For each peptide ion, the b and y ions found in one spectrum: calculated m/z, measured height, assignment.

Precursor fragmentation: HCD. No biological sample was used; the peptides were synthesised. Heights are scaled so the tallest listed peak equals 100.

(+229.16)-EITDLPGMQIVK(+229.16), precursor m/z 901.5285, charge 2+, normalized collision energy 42
359.21 -- 67 (b1)
376.28 -- 44 (y1)
472.30 -- 20 (b2)
475.34 -- 25 (y2)
573.34 -- 9 (b3)
588.43 -- 11 (y3)
688.37 -- 100 (b4)
716.49 -- 5 (y4)
801.46 -- 19 (b5)
847.53 -- 2 (y5)
898.51 -- 1 (b6)
904.55 -- 3 (y6)
955.53 -- 6 (b7)
1001.60 -- 14 (y7)
1086.57 -- 3 (b8)
1114.69 -- 3 (y8)
1214.63 -- 3 (b9)

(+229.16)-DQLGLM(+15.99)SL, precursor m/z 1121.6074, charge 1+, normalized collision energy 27
345.20 -- 35 (b1)
366.17 -- 4 (y3)
473.26 -- 51 (b2)
479.25 -- 1 (y4)
536.27 -- 1 (y5)
586.34 -- 84 (b3)
643.36 -- 45 (b4)
649.36 -- 4 (y6)
756.45 -- 100 (b5)
777.42 -- 8 (y7)
903.48 -- 48 (b6)
990.51 -- 23 (b7)

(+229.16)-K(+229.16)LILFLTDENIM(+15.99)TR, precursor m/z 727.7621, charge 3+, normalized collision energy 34
175.12 -- 9 (y1)
276.17 -- 4 (y2)
294.22 -- 11 (b1++)
350.76 -- 40 (b2++)
407.30 -- 100 (b3++)
423.20 -- 3 (y3)
463.84 -- 91 (b4++)
536.29 -- 2 (y4)
537.38 -- 84 (b5++)
587.43 -- 2 (b1)
593.92 -- 42 (b6++)
644.44 -- 13 (b7++)
650.33 -- 5 (y5)
701.96 -- 28 (b8++)
766.48 -- 10 (b9++)
779.37 -- 7 (y6)
813.60 -- 3 (b3)
823.50 -- 12 (b10++)
880.04 -- 3 (b11++)
894.40 -- 5 (y7)
926.68 -- 3 (b4)
995.45 -- 10 (y8)
1073.75 -- 3 (b5)
1108.53 -- 4 (y9)
1255.60 -- 3 (y10)
1368.68 -- 2 (y11)

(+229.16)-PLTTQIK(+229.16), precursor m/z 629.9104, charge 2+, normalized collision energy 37
376.28 -- 100 (y1)
440.31 -- 36 (b2)
489.36 -- 30 (y2)
541.35 -- 27 (b3)
617.42 -- 28 (y3)
642.40 -- 12 (b4)
718.47 -- 25 (y4)
770.46 -- 35 (b5)
819.51 -- 29 (y5)
883.55 -- 16 (b6)
932.60 -- 12 (y6)

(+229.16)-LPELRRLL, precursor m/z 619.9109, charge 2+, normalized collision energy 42
132.10 -- 6 (y1)
245.19 -- 6 (y2)
335.74 -- 8 (y5++)
343.25 -- 100 (b1)
401.29 -- 31 (y3)
419.77 -- 9 (b5++)
448.79 -- 16 (y7++)
497.82 -- 31 (b6++)
557.39 -- 9 (y4)
569.35 -- 37 (b3)
670.47 -- 22 (y5)
682.43 -- 12 (b4)
838.53 -- 11 (b5)
896.57 -- 47 (y7)

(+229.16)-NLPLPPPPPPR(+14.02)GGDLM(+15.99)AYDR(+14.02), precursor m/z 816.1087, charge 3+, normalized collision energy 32
189.13 -- 50 (y1)
304.16 -- 2 (y2)
344.21 -- 56 (b1)
457.30 -- 100 (b2)
538.26 -- 1 (y4)
554.35 -- 9 (b3)
667.43 -- 99 (b4)
710.44 -- 2 (b11++)
793.39 -- 5 (y14++)
798.38 -- 10 (y6)
824.97 -- 23 (b14++)
841.92 -- 9 (y15++)
890.45 -- 43 (y16++)
946.99 -- 4 (y17++)
955.03 -- 2 (b16++)
995.51 -- 45 (y18++)
1052.06 -- 5 (y19++)
1129.60 -- 6 (b19++)

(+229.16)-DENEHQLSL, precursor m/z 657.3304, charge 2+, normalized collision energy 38
110.07 -- 52 (immonium H)
132.10 -- 2 (y1)
219.13 -- 7 (y2)
345.20 -- 6 (b1)
427.70 -- 78 (b5++)
474.24 -- 6 (b2)
491.73 -- 100 (b6++)
548.27 -- 8 (b7++)
588.28 -- 16 (b3)
591.78 -- 3 (b8++)
717.33 -- 74 (b4)
854.38 -- 27 (b5)
982.44 -- 2 (b6)

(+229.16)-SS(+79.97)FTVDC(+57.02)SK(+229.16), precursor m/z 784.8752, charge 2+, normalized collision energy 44
317.20 -- 94 (b1)
376.28 -- 68 (y1)
463.31 -- 53 (y2)
484.20 -- 4 (b2)
623.34 -- 100 (y3)
738.37 -- 45 (y4)
837.43 -- 15 (y5)
938.48 -- 9 (y6)
1085.55 -- 5 (y7)

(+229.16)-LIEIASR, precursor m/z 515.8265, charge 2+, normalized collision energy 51
175.12 -- 76 (y1)
262.15 -- 13 (y2)
333.19 -- 11 (y3)
343.25 -- 95 (b1)
446.27 -- 26 (y4)
456.34 -- 66 (b2)
575.31 -- 7 (y5)
585.38 -- 100 (b3)
688.40 -- 7 (y6)
698.46 -- 8 (b4)
769.50 -- 2 (b5)

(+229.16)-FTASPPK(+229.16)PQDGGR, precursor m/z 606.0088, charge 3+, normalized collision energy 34
175.12 -- 11 (y1)
289.16 -- 100 (y3)
315.15 -- 1 (y6++)
377.24 -- 16 (b1)
404.19 -- 4 (y4)
478.29 -- 7 (b2)
532.25 -- 1 (y5)
542.31 -- 5 (y8++)
549.32 -- 17 (b3)
590.84 -- 51 (y9++)
594.36 -- 78 (b7++)
629.30 -- 30 (y6)
634.35 -- 12 (y10++)
636.36 -- 36 (b4)
669.87 -- 8 (y11++)
706.92 -- 7 (b9++)
720.39 -- 20 (y12++)
764.43 -- 78 (b10++)
792.94 -- 2 (b11++)
821.45 -- 12 (b12++)
830.46 -- 69 (b6)
1083.61 -- 4 (y8)
1180.66 -- 4 (y9)

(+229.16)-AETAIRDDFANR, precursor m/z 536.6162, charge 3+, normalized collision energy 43
145.08 -- 2 (y2++)
175.12 -- 59 (y1)
289.16 -- 8 (y2)
301.21 -- 18 (b1)
360.20 -- 13 (y3)
430.25 -- 35 (b2)
436.26 -- 7 (b6++)
447.21 -- 4 (y7++)
493.78 -- 13 (b7++)
503.76 -- 2 (y8++)
507.27 -- 67 (y4)
531.30 -- 54 (b3)
539.28 -- 2 (y9++)
551.29 -- 100 (b8++)
589.80 -- 12 (y10++)
602.33 -- 59 (b4)
622.29 -- 24 (y5)
624.82 -- 13 (b9++)
654.32 -- 3 (y11++)
660.34 -- 6 (b10++)
715.42 -- 10 (b5)
717.36 -- 9 (b11++)
737.32 -- 20 (y6)
1248.64 -- 1 (b9)

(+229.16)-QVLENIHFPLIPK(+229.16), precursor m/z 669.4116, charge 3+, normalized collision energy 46
120.08 -- 4 (immonium F)
237.17 -- 2 (y2++)
358.23 -- 24 (b1)
376.28 -- 22 (y1)
457.30 -- 31 (b2)
473.33 -- 100 (y2)
532.31 -- 2 (b7++)
570.38 -- 23 (b3)
586.41 -- 7 (y3)
699.42 -- 42 (b4)
813.47 -- 84 (b5)
926.55 -- 18 (b6)

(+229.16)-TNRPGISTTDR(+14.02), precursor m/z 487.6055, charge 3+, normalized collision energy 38
189.13 -- 100 (y1)
301.18 -- 28 (b3++)
304.16 -- 5 (y2)
331.22 -- 9 (b1)
378.22 -- 4 (b5++)
405.21 -- 8 (y3)
430.73 -- 5 (y8++)
434.76 -- 3 (b6++)
445.26 -- 11 (b2)
506.26 -- 14 (y4)
508.78 -- 2 (y9++)
528.80 -- 4 (b8++)
565.80 -- 7 (y10++)
579.33 -- 7 (b9++)
593.29 -- 49 (y5)
601.36 -- 7 (b3)
636.84 -- 64 (b10++)
706.37 -- 8 (y6)
763.39 -- 12 (y7)
860.45 -- 30 (y8)